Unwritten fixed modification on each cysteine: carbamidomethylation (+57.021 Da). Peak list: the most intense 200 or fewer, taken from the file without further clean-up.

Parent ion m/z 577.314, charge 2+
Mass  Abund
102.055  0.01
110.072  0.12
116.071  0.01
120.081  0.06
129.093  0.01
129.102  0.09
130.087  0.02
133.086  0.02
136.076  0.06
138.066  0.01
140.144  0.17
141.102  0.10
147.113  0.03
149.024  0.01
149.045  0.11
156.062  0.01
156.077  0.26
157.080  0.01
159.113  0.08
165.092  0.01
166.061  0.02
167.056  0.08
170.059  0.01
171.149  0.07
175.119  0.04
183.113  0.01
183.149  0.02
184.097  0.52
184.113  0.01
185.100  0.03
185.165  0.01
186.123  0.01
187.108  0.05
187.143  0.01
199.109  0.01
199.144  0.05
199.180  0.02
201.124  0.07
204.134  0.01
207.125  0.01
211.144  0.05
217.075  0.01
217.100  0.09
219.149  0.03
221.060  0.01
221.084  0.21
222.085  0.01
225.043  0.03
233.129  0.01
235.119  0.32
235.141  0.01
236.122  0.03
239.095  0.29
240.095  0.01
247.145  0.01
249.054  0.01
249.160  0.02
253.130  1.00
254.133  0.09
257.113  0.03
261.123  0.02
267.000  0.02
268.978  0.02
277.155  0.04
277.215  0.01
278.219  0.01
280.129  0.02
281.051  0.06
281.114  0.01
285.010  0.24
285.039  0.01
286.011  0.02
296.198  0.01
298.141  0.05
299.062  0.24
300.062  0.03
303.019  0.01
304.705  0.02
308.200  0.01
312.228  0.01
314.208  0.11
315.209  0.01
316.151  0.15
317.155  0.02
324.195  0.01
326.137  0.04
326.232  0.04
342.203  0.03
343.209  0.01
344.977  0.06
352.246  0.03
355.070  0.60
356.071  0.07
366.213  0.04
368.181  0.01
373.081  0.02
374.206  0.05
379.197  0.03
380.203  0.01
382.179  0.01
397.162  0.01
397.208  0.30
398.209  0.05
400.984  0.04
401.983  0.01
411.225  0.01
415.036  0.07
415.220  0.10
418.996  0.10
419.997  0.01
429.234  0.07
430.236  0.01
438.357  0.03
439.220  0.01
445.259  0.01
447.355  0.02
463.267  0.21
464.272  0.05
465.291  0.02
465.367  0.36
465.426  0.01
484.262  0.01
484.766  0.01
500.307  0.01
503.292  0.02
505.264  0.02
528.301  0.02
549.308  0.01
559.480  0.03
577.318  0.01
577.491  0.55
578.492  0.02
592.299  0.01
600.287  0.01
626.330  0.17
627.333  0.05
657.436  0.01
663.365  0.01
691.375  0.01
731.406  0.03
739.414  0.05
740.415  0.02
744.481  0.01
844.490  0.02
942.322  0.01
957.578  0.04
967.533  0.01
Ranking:
  VSK[Succinyl]IYPLPH - strong
Mods: succinylation on K3 | Chemical formula: C55H84N12O15 | Explained intensity: 35% | Bonds covered: 7 of 8 | Protein's organism: Mus musculus
Annotated peaks: 110.072 (immonium H) | 136.076 (immonium Y) | 138.066 (y1-H2O+) | 156.077 (y1+) | 157.080 (y1+ 13C) | 159.113 (a2+) | 187.108 (b2+) | 235.119 (y2-H2O+) | 236.122 (y2-H2O+ 13C) | 253.130 (y2+) | 254.133 (y2+ 13C) | 308.200 (internal-PLP) | 366.213 (y3+) | 374.206 (internal-IYP) | 397.208 (b3-H2O+) | 398.209 (b3-H2O+ 13C) | 411.225 (internal-SK[Succinyl]I-H2O) | 415.220 (b3+) | 429.234 (internal-SK[Succinyl]I) | 430.236 (internal-SK[Succinyl]I 13C) | 445.259 (y4-H2O+) | 463.267 (y4+) | 464.272 (y4+ 13C) | 484.262 (y7++) | 484.766 (y7++ 13C) | 500.307 (a4+) | 505.264 (internal-K[Succinyl]IY) | 528.301 (b4+) | 577.318 (parent++) | 592.299 (internal-SK[Succinyl]IY) | 626.330 (y5+) | 627.333 (y5+ 13C) | 691.375 (b5+) | 739.414 (y6+) | 740.415 (y6+ 13C) | 967.533 (y7+)

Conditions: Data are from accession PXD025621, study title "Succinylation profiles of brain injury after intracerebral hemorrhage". The sample was prepared from Mus musculus. Experimental condition: strain: C57BL/6; material: brain tissue; treatment: sham (saline injection); time: 3 days after surgery; extract: succinyllysine-enriched peptides. Peptides were generated by digestion with trypsin. The instrument in this experiment was Q Exactive HF; ions were fragmented by HCD.